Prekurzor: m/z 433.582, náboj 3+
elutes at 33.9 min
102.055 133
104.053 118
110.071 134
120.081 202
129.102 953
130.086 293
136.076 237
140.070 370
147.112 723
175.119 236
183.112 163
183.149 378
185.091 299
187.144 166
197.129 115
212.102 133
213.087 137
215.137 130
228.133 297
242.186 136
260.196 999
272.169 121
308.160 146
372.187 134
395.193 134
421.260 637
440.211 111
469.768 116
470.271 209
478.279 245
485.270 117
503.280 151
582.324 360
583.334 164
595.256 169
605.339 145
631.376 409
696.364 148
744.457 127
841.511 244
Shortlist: {"ETLNPIKQDIK": "confident"}
PTMs: none
Elemental formula: C57H99N15O19
Explained intensity: 67%
Backbone bonds with an ion: 7 of 10
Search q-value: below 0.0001
Protein match: Inorganic pyrophosphatase (100120530, A0A7M7Q2M4)
Location: 118-128
Species: Nasonia vitripennis
Measured neutral mass: 1297.724 Da
Marked peaks:
102.055 133 (a1)
104.053 118 (?)
110.071 134 (?)
120.081 202 (?)
129.102 953 (y1-H2O)
130.086 293 (y1-NH3)
136.076 237 (?)
140.070 370 (?)
147.112 723 (y1)
175.119 236 (?)
183.112 163 (?)
183.149 378 (?)
185.091 299 (?)
187.144 166 (internal TL-CO)
197.129 115 (internal TL-H2O)
212.102 133 (internal NP)
213.087 137 (b2-H2O)
215.137 130 (internal TL)
228.133 297 (internal LN)
242.186 136 (y2-H2O)
260.196 999 (y2)
272.169 121 (?)
308.160 146 (?)
372.187 134 (internal KQD)
395.193 134 (?)
421.260 637 (y7²⁺)
440.211 111 (b4-H2O)
469.768 116 (y8-NH3²⁺)
470.271 209 (?)
478.279 245 (y8²⁺)
485.270 117 (y4-H2O)
503.280 151 (y4)
582.324 360 (internal PIKQD)
583.334 164 (?)
595.256 169 (?)
605.339 145 (?)
631.376 409 (y5)
696.364 148 (?)
744.457 127 (y6)
841.511 244 (y7)

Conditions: The sample comes from Nasonia vitripennis. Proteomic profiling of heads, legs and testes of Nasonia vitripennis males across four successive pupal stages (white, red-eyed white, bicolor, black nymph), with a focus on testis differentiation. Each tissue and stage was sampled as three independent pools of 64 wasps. Proteolysis was carried out with trypsin. Run on Q Exactive HF.